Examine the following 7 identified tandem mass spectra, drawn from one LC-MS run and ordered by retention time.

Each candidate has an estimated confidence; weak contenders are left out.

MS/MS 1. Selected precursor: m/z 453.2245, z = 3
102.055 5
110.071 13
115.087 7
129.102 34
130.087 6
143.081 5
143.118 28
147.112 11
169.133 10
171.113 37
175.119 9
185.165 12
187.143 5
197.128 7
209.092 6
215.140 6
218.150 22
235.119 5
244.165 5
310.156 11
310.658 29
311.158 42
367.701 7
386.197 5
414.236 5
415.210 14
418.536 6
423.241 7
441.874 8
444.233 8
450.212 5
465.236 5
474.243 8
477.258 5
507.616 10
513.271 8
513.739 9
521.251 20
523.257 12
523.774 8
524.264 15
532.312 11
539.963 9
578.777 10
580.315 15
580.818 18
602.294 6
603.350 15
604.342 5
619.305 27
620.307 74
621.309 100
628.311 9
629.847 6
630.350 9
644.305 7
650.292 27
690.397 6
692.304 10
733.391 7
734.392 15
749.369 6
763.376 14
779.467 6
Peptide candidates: {"NPGDEELAAKDAK": "90%"}
Peak identities:
147.11: y1
218.15: y2
532.31: y5
603.35: y6
423.24: y8++
415.21: y12+++
129.10: y1-H2O
130.09: y1-NH3
414.24: y8-H2O++
102.06: immonium E

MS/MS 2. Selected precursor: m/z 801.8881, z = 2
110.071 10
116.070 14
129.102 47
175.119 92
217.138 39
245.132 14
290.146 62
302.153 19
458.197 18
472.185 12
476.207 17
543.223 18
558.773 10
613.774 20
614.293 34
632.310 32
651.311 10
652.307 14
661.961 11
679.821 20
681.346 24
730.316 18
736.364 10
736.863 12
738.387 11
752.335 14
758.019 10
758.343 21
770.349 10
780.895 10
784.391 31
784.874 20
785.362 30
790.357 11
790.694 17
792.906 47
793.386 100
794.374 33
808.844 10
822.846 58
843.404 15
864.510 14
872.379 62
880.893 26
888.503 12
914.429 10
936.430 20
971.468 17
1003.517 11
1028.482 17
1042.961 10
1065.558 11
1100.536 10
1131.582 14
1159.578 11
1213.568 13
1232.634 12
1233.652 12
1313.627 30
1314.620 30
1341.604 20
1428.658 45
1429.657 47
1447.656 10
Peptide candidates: {"MIGANANAIDRGEDR": "99%"}
Peak identities:
175.12: y1
290.15: y2
476.21: y4
632.31: y5
558.77: y10++
651.31: y12++
679.82: y13++
736.36: y14++
245.13: b2
302.15: b3
971.47: b10
1313.63: b13
1428.66: b14
458.20: y4-H2O
614.29: y5-H2O
730.32: y6-NH3
843.40: y7-NH3
914.43: y8-NH3
1028.48: y9-NH3
1213.57: y11-NH3
1341.60: y13-NH3
217.14: a2
736.86: y14++ isotope
1314.62: b13 isotope
1429.66: b14 isotope

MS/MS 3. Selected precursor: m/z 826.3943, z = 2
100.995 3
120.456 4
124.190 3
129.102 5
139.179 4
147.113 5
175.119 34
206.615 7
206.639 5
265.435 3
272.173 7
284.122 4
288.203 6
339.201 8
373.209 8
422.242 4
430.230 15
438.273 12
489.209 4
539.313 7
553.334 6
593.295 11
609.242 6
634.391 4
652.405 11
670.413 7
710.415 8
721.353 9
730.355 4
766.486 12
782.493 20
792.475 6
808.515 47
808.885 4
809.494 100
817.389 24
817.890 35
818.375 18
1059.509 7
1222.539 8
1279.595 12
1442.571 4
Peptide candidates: {"QSSNRNMLGAYGPEK": "90%"}
Peak identities:
147.11: y1
373.21: y3
430.23: y4
593.30: y5
721.35: y7
1059.51: b10
1279.60: b12
129.10: y1-H2O
817.39: precursor-H2O++
817.89: precursor-NH3++
284.12: internal GPE

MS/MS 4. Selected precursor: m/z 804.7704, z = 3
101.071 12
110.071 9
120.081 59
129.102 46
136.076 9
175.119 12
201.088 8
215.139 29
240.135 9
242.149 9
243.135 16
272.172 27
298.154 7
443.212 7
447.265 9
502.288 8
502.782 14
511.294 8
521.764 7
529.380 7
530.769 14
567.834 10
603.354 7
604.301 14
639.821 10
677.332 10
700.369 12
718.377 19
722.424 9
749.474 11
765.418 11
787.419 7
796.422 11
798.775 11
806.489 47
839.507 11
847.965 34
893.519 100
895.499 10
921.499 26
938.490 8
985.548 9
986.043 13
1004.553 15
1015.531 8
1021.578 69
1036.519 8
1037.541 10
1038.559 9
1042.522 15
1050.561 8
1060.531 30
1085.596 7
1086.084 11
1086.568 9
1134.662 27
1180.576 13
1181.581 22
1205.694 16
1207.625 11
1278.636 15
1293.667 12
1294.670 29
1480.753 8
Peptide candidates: {"ELAEKFPSSAFALQSGGYLLRK": "99%"}
Peak identities:
529.38: y4
806.49: y7
893.52: y8
447.27: y8++
1021.58: y9
511.29: y9++
1134.66: y10
567.83: y10++
1205.69: y11
603.35: y11++
847.97: y16++
921.50: y17++
985.55: y18++
243.14: b2
443.21: b4
718.38: b6
1060.53: b10
530.77: b10++
604.30: b11++
1278.64: b12
639.82: b12++
129.10: y1-H2O
1004.55: y9-NH3
502.29: y9-H2O++
502.78: y9-NH3++
700.37: b6-H2O
1042.52: b10-H2O
521.76: b10-H2O++
215.14: a2
201.09: internal AE
242.15: internal LQ
101.07: immonium Q
120.08: immonium F
136.08: immonium Y
986.04: y18++ isotope

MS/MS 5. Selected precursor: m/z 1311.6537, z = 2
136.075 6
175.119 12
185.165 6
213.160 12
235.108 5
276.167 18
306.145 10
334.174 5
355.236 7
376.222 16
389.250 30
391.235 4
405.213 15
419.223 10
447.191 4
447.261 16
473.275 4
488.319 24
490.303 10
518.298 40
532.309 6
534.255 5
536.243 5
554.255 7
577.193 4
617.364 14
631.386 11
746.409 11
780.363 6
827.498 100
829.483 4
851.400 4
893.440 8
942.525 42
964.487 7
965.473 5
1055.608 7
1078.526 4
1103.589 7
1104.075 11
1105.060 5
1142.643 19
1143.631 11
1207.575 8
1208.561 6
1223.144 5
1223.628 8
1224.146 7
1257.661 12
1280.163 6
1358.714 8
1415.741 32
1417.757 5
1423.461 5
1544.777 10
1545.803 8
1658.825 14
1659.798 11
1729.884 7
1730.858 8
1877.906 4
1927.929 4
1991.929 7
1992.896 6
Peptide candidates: {"IVYAAIDM[+15.9949]ANEGTDSIDPLEVITR": "99%"}
Peak identities:
175.12: y1
276.17: y2
389.25: y3
488.32: y4
617.36: y5
827.50: y7
942.53: y8
1055.61: y9
1142.64: y10
1257.66: y11
1358.71: y12
1415.74: y13
1544.78: y14
1658.83: y15
1991.93: y18
213.16: b2
376.22: b3
447.26: b4
518.30: b5
631.39: b6
746.41: b7
893.44: b8
964.49: b9
1078.53: b10
1207.58: b11
1927.93: y18-CH4SO
185.17: a2
490.30: a5
235.11: internal YA
306.15: internal YAA
334.17: internal VYA
405.21: internal VYAA
447.19: internal AIDM[+15.9949]
136.08: immonium Y

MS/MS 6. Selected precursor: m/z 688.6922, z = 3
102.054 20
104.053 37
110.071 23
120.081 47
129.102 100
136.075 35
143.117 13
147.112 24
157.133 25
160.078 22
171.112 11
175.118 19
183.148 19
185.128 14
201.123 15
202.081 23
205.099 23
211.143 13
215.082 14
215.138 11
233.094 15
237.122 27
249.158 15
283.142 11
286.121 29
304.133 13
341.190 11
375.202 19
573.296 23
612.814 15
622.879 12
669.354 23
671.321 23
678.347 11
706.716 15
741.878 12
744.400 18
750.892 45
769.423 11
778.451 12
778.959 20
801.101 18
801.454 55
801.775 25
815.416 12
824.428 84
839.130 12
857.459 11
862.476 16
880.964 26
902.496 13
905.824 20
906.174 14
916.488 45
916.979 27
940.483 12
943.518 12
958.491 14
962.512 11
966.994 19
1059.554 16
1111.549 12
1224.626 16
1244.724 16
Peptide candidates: {"MTALFYLLDQLREEGHK": "99%"}
Peak identities:
147.11: y1
341.19: y3
1111.55: y9
1224.63: y10
612.81: y10++
669.35: y11++
750.89: y12++
824.43: y13++
880.96: y14++
916.49: y15++
966.99: y16++
233.09: b2
304.13: b3
129.10: y1-H2O
741.88: y12-H2O++
815.42: y13-H2O++
958.49: y16-NH3++
215.08: b2-H2O
286.12: b3-H2O
205.10: a2
157.13: internal AL-CO
185.13: internal AL
102.05: immonium E
104.05: immonium M
110.07: immonium H
120.08: immonium F
136.08: immonium Y

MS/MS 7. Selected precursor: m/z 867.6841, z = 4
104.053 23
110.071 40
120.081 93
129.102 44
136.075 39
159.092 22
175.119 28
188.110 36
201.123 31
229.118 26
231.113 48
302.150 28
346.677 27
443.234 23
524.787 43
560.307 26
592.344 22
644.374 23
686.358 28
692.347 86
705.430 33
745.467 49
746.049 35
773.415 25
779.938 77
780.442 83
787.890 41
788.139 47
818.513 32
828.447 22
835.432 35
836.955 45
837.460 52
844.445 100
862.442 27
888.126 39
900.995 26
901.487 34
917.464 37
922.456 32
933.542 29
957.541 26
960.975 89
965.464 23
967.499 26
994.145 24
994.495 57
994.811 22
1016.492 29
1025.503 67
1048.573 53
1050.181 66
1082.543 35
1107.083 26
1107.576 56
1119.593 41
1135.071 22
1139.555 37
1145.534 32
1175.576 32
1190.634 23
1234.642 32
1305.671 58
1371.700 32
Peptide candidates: {"VILHELLDDAADLESFDTVHNYIAEDQIIR": "90%"}
Peak identities:
175.12: y1
644.37: y5
773.42: y6
844.45: y7
957.54: y8
1234.64: y10
1371.70: y11
686.36: y11++
917.46: y15++
960.98: y16++
1025.50: y17++
1139.56: y19++
592.34: b5
705.43: b6
818.51: b7
933.54: b8
1048.57: b9
524.79: b9++
1119.59: b10
560.31: b10++
1190.63: b11
1305.67: b12
1016.49: y17-H2O++
201.12: internal TV
229.12: internal LD
110.07: immonium H
120.08: immonium F
136.08: immonium Y

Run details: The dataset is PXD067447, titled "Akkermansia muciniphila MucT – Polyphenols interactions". The material is from Akkermansia muciniphila ATCC BAA-835. Conditions of this sample: strain: MucT (ATCC BAA-835); material: cells; medium: basal medium; treatment: vehicle control; time: 21 h. Peptides were generated by digestion with trypsin. MS instrument: Orbitrap Exploris 480 | fragmentation: HCD.